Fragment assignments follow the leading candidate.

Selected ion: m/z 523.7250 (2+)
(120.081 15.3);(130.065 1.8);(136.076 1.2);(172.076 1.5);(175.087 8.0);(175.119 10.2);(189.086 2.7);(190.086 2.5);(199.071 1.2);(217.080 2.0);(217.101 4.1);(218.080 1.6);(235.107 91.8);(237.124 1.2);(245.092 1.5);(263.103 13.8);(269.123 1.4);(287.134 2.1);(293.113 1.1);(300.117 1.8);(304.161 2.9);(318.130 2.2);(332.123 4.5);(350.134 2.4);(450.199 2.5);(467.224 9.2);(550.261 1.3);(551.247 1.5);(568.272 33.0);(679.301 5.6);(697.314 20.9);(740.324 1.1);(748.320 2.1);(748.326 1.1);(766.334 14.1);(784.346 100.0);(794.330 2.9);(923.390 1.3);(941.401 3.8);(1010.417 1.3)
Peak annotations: 175.119 y1; 304.161 y2; 467.224 y3; 568.272 y4; 697.314 y5; 784.346 y6; 263.103 b2; 350.134 b3; 287.134 y2-NH3; 450.199 y3-NH3; 550.261 y4-H2O; 551.247 y4-NH3; 679.301 y5-H2O; 766.334 y6-H2O; 245.092 b2-H2O; 332.123 b3-H2O; 235.107 a2; 189.086 int(SE-CO); 199.071 int(SE-H2O); 217.080 int(SE); 293.113 int(YE); 300.117 int(SET-H2O); 318.130 int(SET); 120.081 immonium F; 136.076 immonium Y
Possible identities:
* DFSETYER (99%)
Mods: none
Chemical formula: C45H63N11O18
Precursor error: +0.2 ppm
Intensity explained: 91%
Bonds covered: 6 of 7

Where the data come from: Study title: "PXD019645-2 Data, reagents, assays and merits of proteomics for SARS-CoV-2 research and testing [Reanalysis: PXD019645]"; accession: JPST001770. The protease used was trypsin. Measured on Orbitrap Fusion Lumos.